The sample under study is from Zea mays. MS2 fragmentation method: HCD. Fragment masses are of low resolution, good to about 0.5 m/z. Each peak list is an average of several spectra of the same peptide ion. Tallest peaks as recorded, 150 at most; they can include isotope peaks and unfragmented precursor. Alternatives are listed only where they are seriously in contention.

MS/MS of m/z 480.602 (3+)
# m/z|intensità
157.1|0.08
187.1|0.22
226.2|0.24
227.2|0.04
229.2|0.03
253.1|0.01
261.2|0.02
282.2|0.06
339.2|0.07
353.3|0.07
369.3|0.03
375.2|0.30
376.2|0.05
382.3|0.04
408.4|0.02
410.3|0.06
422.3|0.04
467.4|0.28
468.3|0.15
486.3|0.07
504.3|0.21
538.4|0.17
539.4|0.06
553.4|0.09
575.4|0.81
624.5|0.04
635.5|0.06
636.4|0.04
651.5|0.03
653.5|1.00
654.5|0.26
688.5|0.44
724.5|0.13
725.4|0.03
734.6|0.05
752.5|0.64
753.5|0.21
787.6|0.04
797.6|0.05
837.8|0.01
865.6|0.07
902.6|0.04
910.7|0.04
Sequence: KGPALADVLAEMPK [almost certain]
Formula: C64H110N16O19S
Calculated monoisotopic mass: 1438.7854 Da
Share of listed intensity explained: 80%
Bond coverage: 7 of 13
Annotated peaks:
375.2,y3
504.3,y4
575.4,y5
688.5,y6
787.6,y7
902.6,y8
467.4,b5
538.4,b6
653.5,b7
752.5,b8
865.6,b9
226.2,y2-H2O
486.3,y4-H2O
635.5,b7-H2O
734.6,b8-H2O
724.5,a8
376.2,y3 isotope
539.4,b6 isotope
654.5,b7 isotope
753.5,b8 isotope